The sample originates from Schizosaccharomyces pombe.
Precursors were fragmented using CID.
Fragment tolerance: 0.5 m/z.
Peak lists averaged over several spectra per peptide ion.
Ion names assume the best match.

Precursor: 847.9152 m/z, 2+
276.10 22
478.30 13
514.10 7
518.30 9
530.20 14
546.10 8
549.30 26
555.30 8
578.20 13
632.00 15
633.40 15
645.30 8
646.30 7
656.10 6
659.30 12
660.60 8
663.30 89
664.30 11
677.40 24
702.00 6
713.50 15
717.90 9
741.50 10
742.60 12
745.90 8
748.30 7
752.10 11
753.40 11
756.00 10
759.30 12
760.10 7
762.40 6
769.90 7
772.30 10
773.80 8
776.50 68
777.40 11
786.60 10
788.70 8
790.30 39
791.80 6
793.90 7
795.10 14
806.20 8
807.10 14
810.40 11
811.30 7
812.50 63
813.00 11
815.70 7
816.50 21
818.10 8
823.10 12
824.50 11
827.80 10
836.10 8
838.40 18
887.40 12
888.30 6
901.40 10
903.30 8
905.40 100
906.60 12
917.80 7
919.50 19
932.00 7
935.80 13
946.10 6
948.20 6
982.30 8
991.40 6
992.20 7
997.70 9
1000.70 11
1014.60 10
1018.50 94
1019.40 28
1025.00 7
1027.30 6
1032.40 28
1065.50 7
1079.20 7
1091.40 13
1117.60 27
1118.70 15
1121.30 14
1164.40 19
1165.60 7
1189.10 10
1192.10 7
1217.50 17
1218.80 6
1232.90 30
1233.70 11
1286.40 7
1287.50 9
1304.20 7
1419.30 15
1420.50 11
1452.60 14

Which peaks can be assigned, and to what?
276.10 [y2], 478.30 [y4], 549.30 [y5], 578.20 [b5], 645.30 [y6-H2O], 659.30 [b6-H2O], 663.30 [y6], 664.30 [y6 isotope], 677.40 [b6], 762.40 [a7], 772.30 [b7-H2O], 776.50 [y7], 777.40 [y7 isotope], 790.30 [b7], 887.40 [y8-H2O], 901.40 [b8-H2O], 905.40 [y8], 906.60 [y8 isotope], 919.50 [b8], 1014.60 [b9-H2O], 1018.50 [y9], 1019.40 [y9 isotope], 1032.40 [b9], 1117.60 [y10], 1118.70 [y10 isotope], 1217.50 [b11], 1452.60 [y13]

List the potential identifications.
LEGYDVLELNASDTR (firm, 99%)

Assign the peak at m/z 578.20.
The peak at m/z 578.20 is the ion b5, which here means the first 5 residues (LEGYD), charge 1+.

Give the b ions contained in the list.
b5, b6, b7, b8, b9 and b11.

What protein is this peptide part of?
Replication factor C subunit 1 (rfc1, O60182), residues 432 to 446.